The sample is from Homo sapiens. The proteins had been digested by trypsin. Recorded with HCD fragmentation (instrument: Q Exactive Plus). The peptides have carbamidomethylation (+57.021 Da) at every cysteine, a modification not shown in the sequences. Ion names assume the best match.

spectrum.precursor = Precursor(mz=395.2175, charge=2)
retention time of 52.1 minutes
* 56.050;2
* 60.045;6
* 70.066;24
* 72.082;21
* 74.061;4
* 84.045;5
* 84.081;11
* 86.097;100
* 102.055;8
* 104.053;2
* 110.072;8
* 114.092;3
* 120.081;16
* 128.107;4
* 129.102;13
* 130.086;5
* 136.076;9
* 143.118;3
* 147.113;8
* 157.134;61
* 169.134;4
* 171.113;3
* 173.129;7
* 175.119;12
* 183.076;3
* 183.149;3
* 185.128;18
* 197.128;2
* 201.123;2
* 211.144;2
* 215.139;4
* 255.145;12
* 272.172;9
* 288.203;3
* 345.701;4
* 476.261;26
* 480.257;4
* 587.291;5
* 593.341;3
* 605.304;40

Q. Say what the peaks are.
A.
  175.119 y1 +R
  272.172 y2 +P
  476.261 y4 +GF
  605.304 y5 +E
  185.128 b2 +AL
  255.145 y2-NH3
  587.291 y5-H2O
  157.134 a2
  70.066 immonium P
  84.045 immonium E-H2O
  86.097 immonium L/I
  102.055 immonium E
  120.081 immonium F

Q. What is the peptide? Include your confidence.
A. ALEGFPR [good]

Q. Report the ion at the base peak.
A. The ion immonium L/I gives the peak at m/z 86.097; it corresponds to the immonium ion of leucine or isoleucine.

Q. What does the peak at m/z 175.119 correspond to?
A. The ion observed at m/z 175.119 is y1. It represents the last residue (R), charge 1+.

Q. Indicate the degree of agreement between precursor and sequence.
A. The error is +3.0 ppm, given a calculated m/z of 395.2163.

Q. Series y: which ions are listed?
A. y1, y2, y4 and y5.